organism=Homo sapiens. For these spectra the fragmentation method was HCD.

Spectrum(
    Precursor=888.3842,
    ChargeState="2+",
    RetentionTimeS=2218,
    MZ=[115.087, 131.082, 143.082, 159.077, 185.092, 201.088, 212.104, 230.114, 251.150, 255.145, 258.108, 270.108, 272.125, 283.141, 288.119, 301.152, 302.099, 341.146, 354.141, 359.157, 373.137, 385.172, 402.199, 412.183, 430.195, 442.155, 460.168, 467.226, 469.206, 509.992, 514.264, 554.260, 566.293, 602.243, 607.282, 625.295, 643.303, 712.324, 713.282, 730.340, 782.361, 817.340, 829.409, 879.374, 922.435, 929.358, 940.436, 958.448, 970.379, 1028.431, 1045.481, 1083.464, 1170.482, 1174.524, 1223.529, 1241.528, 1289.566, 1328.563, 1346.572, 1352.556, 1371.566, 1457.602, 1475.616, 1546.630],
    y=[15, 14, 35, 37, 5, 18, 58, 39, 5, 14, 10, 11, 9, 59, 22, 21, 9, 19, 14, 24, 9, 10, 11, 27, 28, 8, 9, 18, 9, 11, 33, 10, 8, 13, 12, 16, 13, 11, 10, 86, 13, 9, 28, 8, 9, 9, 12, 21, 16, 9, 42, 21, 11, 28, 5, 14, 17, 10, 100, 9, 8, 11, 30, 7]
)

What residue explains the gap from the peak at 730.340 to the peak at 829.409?
Spacing 99.069 -> valine (V), residue mass 99.068.

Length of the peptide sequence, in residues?
18 amino acid residues.

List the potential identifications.
AASAEGDESEVSEHLSAS
Probability: 99%

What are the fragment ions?
514.264 y5+
643.303 y6+
730.340 y7+
829.409 y8+
958.448 y9+
1045.481 y10+
1174.524 y11+
1346.572 y13+
1475.616 y14+
817.340 y16++
143.082 b2+
230.114 b3+
301.152 b4+
430.195 b5+
602.243 b7+
159.077 y2-H2O+
625.295 y6-H2O+
712.324 y7-H2O+
940.436 y9-H2O+
1328.563 y13-H2O+
1457.602 y14-H2O+
212.104 b3-H2O+
283.141 b4-H2O+
412.183 b5-H2O+
469.206 b6-H2O+
713.282 b8-H2O+
929.358 b10-H2O+
115.087 a2+
402.199 a5+
879.374 prec-H2O++
201.088 int. AE
251.150 int. HL
258.108 int. AEG
270.108 int. SAE-H2O
288.119 int. SAE
302.099 int. EGD
354.141 int. SEH
359.157 int. ASAE
373.137 int. AEGD
467.226 int. SEHL

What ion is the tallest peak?
m/z 1346.572, ion y13+, the last 13 residues (GDESEVSEHLSAS), charge 1+.

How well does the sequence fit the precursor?
Theory gives m/z 888.3819; the error is then +2.5 ppm.

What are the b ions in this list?
b2, b3, b4, b5 and b7.

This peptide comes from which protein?
Uncharacterized protein C19orf44 (C19orf44, Q9H6X5), residues 422 to 439.